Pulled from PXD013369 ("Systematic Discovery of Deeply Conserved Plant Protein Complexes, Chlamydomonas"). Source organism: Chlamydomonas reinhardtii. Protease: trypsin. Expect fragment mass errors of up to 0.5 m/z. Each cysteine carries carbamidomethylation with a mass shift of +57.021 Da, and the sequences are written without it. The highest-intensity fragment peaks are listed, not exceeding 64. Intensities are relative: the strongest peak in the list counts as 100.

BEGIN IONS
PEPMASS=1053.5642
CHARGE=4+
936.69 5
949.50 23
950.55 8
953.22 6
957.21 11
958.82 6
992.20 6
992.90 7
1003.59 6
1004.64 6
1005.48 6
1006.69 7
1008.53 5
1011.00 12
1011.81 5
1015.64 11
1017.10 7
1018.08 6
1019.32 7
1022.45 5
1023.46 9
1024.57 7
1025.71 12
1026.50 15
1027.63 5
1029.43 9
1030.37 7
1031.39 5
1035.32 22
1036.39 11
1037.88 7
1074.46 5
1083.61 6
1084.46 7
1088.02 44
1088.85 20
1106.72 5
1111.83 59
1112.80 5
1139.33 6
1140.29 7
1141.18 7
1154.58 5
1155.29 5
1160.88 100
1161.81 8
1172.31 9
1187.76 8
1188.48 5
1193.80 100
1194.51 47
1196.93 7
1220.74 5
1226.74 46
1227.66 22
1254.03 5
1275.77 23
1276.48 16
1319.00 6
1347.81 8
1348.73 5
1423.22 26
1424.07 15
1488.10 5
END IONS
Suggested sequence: GISEFVVM[Oxidation]AADTEPIEILLHLPLLAEDKNVPYVFVPSK selected as M+1, tentative, 40%; or GISEFVVM[Oxidation]AADTEPIEILLHLPLLAEDKN[Deamidated]VPYVFVPSK, speculative, 30%
The 1 Da shift has two readings: isotope or deamidation.
Peak annotations for the leading candidate: 1023.46 b19++, 1025.71 y27+++, 1088.02 y29+++, 1193.80 y32+++, 1226.74 y33+++, 1423.22 y25++